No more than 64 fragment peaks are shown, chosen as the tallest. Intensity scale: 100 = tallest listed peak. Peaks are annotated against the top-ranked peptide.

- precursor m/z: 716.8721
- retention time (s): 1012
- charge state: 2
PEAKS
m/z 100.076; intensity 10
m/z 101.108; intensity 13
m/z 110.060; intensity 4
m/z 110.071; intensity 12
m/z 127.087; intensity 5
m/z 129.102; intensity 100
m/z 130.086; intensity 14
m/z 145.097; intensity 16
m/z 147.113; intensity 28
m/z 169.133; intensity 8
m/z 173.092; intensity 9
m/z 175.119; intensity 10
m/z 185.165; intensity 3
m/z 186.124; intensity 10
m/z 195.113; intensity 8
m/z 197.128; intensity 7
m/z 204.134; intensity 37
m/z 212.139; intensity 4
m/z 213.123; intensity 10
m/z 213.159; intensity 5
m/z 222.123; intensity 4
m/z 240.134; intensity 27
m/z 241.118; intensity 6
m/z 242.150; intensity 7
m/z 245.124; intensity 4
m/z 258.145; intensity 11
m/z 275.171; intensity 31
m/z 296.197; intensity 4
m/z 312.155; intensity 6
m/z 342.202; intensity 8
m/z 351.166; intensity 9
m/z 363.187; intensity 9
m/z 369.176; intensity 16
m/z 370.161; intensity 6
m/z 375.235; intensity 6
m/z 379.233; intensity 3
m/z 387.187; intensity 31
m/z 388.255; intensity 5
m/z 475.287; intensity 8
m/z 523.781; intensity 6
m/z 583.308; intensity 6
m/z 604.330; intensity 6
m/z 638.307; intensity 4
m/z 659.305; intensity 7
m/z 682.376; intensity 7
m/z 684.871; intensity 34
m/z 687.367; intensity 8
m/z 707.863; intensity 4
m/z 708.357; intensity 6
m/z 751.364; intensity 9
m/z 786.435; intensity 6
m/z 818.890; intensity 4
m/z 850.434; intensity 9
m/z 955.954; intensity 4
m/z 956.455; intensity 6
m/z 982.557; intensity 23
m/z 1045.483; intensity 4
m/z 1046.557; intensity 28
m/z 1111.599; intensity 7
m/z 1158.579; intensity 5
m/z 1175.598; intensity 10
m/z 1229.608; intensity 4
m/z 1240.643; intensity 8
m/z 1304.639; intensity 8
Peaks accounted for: y1 +K at 147.113, y2 +G at 204.134, y3 +A at 275.171, y4 +I at 388.255, y5 +S at 475.287, y6 +E at 604.330, y7 +M(+15.99) at 751.364, y8 +V at 850.434, y10 +PV at 1046.557, y10(2+) at 523.781, y11 +E at 1175.598, y12 +E at 1304.639, b2 +KE at 258.145, b3 +E at 387.187, b5 +PV at 583.308, b6 +V at 682.376, b9 +M(+15.99)ES at 1045.483, b10 +I at 1158.579, b11 +A at 1229.608, y1-H2O at 129.102, y1-NH3 at 130.086, y2-H2O at 186.124, y7-CH4SO at 687.367, y8-CH4SO at 786.435, y10-CH4SO at 982.557, y11-CH4SO at 1111.599, y12-CH4SO at 1240.643, b2-H2O at 240.134, b2-NH3 at 241.118, b3-H2O at 369.176, b3-NH3 at 370.161, a1 at 101.108, p-CH4SO(2+) at 684.871, p-H2O(2+) at 707.863, p-NH3(2+) at 708.357, int. PV-CO at 169.133, int. PV at 197.128, int. IAG at 242.150, int. PVV at 296.197, int. PVVM(+15.99)ES at 659.305
Rank 1: KEEPVVM(+15.99)ESIAGK
ID confidence: 99%
Modified residues: oxidation on M7
Explained intensity: 78%
Bonds covered: 11 of 12
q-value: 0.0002
Organism: Acetivibrio thermocellus

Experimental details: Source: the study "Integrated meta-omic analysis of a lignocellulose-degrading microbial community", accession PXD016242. Sample details: organism: SEM1b microbial consortium (Ruminiclostridium thermocellum, Coprothermobacter proteolyticus, Methanothermobacter thermautotrophicus and others); material: cells from culture; medium: spruce cellulose medium; time: 23 h. Peptides were generated by digestion with trypsin. Fragmentation was carried out by HCD, with Q Exactive as the instrument.